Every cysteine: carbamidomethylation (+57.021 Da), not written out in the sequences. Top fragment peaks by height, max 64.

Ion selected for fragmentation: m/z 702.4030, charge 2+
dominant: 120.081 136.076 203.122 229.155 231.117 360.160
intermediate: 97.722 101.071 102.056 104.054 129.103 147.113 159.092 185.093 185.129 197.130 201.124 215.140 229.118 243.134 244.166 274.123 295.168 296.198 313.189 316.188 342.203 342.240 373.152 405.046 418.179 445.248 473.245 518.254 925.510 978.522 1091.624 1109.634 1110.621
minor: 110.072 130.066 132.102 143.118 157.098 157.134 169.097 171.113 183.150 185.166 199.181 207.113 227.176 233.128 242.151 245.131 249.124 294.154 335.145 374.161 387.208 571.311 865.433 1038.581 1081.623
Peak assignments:
y1 +L 132.10
y2 +Y 295.17
y7 865.43
y8 +I 978.52
y9 +L 1091.62
b2 +LA 185.13
b3 +Q 313.19
b8 925.51
b9 +I 1038.58
b10 +A 1109.63
a2 157.13
imm. Q 101.07
imm. Y 136.08
Possible identities:
1. LAQLIDRDIAYL | favoured, 80%

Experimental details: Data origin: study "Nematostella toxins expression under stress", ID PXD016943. The sample comes from Nematostella vectensis. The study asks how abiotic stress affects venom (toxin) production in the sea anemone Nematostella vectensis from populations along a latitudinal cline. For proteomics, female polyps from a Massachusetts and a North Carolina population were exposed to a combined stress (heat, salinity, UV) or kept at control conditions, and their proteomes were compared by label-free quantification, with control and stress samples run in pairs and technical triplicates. The digestion used trypsin. The mass spectrometer used was Q Exactive, with HCD as the fragmentation method.